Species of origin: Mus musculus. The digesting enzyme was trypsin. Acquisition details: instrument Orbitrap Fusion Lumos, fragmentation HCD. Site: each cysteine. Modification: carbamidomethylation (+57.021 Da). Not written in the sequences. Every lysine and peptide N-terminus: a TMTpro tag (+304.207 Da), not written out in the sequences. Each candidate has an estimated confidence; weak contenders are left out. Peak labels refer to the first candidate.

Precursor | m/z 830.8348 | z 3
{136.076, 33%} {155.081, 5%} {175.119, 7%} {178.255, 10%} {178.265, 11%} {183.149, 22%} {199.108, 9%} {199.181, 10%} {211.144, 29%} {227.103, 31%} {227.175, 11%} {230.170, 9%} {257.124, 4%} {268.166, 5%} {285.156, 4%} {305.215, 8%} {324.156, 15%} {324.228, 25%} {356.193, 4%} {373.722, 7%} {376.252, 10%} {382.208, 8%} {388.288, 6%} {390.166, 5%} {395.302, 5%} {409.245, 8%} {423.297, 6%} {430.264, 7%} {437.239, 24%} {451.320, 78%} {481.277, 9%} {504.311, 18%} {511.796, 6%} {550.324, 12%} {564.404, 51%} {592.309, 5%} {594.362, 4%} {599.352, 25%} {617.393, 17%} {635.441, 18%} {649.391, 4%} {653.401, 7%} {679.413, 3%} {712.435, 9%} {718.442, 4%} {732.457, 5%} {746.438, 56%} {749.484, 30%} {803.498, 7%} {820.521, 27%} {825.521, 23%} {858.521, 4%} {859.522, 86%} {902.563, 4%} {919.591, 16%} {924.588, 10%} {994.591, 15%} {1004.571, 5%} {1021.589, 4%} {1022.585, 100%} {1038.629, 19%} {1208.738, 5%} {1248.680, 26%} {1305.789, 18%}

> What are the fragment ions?
136.076,Y immonium
183.149,internal PL-CO
199.108,internal PE-CO
199.181,internal LL-CO
211.144,internal PL
227.103,internal PE
227.175,internal LL
257.124,internal ANA
285.156,internal VAN
305.215,intact tag
324.156,internal PEP
324.228,internal PLL
356.193,internal VANA
376.252,b1
390.166,internal YPE
423.297,internal PLLV
437.239,internal PEPL
451.320,y1
504.311,b2
550.324,internal PEPLL
564.404,y2
617.393,b3
635.441,y3
649.391,internal PEPLLV
718.442,a4
732.457,y4-NH3
746.438,b4
749.484,y4
803.498,y5-NH3
820.521,y5
859.522,b5
902.563,y6-NH3
919.591,y6
994.591,a6
1004.571,b6-H2O
1022.585,b6
1248.680,b8

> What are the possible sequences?
AQLELYPEPLLVANAIK, 99%

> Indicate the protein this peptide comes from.
Hyccin (Hycc1, Q6P9N1), residues 267 to 283.

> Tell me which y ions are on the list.
y1, y2, y3, y4, y5 and y6.

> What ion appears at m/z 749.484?
The m/z 749.484 peak is y4, meaning the last 4 residues (NAIK), charge 1+.